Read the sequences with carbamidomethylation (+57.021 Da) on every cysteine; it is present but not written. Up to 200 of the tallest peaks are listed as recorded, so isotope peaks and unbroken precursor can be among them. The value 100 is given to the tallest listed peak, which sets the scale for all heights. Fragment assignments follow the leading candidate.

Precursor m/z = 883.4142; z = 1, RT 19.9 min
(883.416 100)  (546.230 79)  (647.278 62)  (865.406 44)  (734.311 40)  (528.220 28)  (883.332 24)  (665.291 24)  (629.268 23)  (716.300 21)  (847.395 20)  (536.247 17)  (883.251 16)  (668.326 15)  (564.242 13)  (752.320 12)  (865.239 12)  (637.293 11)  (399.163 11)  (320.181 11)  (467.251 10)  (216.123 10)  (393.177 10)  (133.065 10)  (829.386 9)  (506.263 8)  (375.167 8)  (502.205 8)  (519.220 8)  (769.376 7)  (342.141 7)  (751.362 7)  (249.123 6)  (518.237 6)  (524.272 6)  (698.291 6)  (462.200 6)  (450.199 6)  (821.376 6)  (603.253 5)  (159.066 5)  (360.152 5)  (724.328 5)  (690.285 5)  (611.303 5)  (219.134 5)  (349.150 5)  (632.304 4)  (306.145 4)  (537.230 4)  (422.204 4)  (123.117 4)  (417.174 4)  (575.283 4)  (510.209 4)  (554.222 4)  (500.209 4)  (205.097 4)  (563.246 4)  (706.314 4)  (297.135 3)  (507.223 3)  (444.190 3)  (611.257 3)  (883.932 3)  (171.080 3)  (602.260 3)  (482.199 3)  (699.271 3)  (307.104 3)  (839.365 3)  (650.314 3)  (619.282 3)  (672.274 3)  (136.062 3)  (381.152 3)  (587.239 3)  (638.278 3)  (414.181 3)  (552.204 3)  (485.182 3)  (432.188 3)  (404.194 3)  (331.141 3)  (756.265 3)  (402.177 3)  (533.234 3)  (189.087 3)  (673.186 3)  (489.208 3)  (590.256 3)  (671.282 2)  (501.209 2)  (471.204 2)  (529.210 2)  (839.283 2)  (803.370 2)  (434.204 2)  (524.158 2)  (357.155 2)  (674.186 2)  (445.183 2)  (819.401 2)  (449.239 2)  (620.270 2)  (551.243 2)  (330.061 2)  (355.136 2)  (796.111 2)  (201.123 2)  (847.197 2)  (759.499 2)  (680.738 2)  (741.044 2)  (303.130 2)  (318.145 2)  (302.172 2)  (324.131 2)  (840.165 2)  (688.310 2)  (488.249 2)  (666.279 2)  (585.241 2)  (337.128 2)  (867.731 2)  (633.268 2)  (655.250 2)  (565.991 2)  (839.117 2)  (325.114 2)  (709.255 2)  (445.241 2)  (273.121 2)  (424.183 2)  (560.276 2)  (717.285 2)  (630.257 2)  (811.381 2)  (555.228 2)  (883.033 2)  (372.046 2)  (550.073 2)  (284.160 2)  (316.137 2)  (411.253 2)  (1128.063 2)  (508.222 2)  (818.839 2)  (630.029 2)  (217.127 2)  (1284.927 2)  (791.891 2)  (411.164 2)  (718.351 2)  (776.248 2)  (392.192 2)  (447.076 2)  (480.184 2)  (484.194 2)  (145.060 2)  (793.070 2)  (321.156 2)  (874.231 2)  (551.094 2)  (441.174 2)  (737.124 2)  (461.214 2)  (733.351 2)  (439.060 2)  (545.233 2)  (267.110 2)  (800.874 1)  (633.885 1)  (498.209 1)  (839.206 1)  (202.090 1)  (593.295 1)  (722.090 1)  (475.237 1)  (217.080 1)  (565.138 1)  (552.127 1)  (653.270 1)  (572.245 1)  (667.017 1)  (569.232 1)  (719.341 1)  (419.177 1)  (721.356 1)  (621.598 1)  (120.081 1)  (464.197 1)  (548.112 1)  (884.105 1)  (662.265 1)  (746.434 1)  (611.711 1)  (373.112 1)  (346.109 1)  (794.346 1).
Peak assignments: 219.134 [y(2)]; 320.181 [y(3)]; 467.251 [y(4)]; 524.272 [y(5)]; 611.303 [y(6)]; 668.326 [y(7)]; 769.376 [y(8)]; 273.121 [b(4)]; 360.152 [b(5)]; 417.174 [b(6)]; 564.242 [b(7)]; 665.291 [b(8)]; 752.320 [b(9)]; 201.123 [y(2)-18]; 302.172 [y(3)-18]; 449.239 [y(4)-18]; 506.263 [y(5)-18]; 593.295 [y(6)-18]; 650.314 [y(7)-18]; 751.362 [y(8)-18]; 342.141 [b(5)-18]; 399.163 [b(6)-18]; 546.230 [b(7)-18]; 647.278 [b(8)-18]; 734.311 [b(9)-18]; 536.247 [a(7)]; 637.293 [a(8)]; 724.328 [a(9)]; 865.406 [parent-18]; 883.416 [parent]; 145.060 [internal-GS]; 171.080 [internal-TS-18]; 189.087 [internal-TS]; 205.097 [internal-GF]; 249.123 [internal-FT]; 303.130 [internal-GTGS]; 306.145 [internal-GFT]; 349.150 [internal-GSGF]; 393.177 [internal-SGFT]; 120.081 [Imm-F]
Assignment: GGTGSGFTSL (99%)
Chemical formula: C37H58N10O15; Calculated monoisotopic mass: 882.4083 Da; Precursor mass error: -1.6 ppm; Intensity explained: 51%; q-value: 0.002

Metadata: The material is from Homo sapiens. Sample details: strain: A375; material: melanoma cells; extract: MHC class I immunopeptides (mild acid elution); method: Orbitrap Astral, data dependent acquisition. Data were acquired on peptides that had not been treated with a protease. The technique used to fragment the peptides was HCD.